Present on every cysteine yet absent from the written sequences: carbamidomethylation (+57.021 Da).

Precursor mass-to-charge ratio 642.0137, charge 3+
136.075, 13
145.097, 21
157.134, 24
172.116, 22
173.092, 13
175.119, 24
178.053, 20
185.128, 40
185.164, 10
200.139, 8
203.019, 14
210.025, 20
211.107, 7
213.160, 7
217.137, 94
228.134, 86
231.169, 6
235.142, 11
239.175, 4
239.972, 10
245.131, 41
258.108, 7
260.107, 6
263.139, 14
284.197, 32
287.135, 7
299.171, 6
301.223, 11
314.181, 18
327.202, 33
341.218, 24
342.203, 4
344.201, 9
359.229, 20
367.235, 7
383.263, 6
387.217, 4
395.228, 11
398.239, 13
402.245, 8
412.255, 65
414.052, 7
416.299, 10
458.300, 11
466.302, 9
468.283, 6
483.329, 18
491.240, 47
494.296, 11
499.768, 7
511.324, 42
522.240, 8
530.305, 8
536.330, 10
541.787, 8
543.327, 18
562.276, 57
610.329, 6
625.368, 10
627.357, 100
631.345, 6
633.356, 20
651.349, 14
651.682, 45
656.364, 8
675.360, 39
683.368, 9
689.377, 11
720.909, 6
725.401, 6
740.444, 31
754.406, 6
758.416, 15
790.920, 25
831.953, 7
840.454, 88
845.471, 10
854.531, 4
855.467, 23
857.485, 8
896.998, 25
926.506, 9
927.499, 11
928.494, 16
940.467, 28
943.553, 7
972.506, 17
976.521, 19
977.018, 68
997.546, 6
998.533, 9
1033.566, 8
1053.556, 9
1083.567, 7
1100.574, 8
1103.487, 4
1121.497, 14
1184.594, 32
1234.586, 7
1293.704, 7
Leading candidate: MLVMRPAQAADLPQVQR [almost certain, 99%]
Precursor error: +0.5 ppm; Share of listed intensity explained: 32%; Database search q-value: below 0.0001; Protein match: Arginine N-succinyltransferase subunit alpha (astA, P80357); Organism: Pseudomonas aeruginosa; Residues whose order the peaks leave open: P6-Q8, V15-Q16
Fragment assignments: 627.36 -> y5, 217.14 -> a2, 840.45 -> y15++, 245.13 -> b2, 1184.59 -> b11, 740.44 -> y6, 790.92 -> y14++, 897.00 -> y16++, 175.12 -> y1, 855.47 -> y7, 314.18 -> y5++, 927.50 -> b8, 344.20 -> b3, 926.51 -> y8, 998.53 -> b9, 530.31 -> y4, 402.25 -> y3, 499.77 -> b9++, 1293.70 -> y12, 258.11 -> internal AAD, 610.33 -> y5-NH3, 997.55 -> y9, 725.40 -> y13++, 631.35 -> b5, 387.22 -> internal VMR

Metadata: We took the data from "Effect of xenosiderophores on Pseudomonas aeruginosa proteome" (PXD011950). Sampled organism(s): Pseudomonas aeruginosa PAO1. Sample conditions: strain: PAO1; material: cell lysate; medium: iron-starvation medium. Digested with trypsin. Instrument for these spectra: Q Exactive.